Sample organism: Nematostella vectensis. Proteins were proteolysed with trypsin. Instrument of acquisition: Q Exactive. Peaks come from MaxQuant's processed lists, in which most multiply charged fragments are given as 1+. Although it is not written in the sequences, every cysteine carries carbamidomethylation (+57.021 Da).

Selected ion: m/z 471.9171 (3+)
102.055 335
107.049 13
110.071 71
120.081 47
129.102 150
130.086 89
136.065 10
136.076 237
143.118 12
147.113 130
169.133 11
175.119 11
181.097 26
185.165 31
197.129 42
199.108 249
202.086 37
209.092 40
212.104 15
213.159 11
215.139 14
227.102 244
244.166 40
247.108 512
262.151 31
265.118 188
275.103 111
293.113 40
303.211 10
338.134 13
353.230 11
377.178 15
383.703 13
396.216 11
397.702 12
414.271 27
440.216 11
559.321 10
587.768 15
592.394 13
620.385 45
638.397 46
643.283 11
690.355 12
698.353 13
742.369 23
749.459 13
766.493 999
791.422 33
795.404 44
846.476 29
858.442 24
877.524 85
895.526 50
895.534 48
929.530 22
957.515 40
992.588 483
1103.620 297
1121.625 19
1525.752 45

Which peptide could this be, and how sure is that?
EYEPEPVRPAVK
Chance of being right: 99%

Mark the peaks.
| m/z | ion |
|---|---|
| 147.113 | y1 +K |
| 414.271 | y4 +PAV |
| 766.493 | y7 +PVR |
| 895.534 | y8 +E |
| 992.588 | y9 +P |
| 1121.625 | y10 +E |
| 293.113 | b2 +EY |
| 129.102 | y1-H2O |
| 130.086 | y1-NH3 |
| 749.459 | y7-NH3 |
| 877.524 | y8-H2O |
| 1103.620 | y10-H2O |
| 275.103 | b2-H2O |
| 102.055 | a1 |
| 265.118 | a2 |
| 169.133 | internal-PV-CO |
| 197.129 | internal-PV |
| 199.108 | internal-EP-CO |
| 209.092 | internal-EP-H2O |
| 227.102 | internal-EP |
| 353.230 | internal-PVR |
| 620.385 | internal-PVRPAV |
| 136.076 | imm Y |

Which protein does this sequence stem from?
Dihydropyrimidine dehydrogenase [NADP(+)] (NEMVEDRAFT_v1g190441, A7SJG5), residues 903 to 914.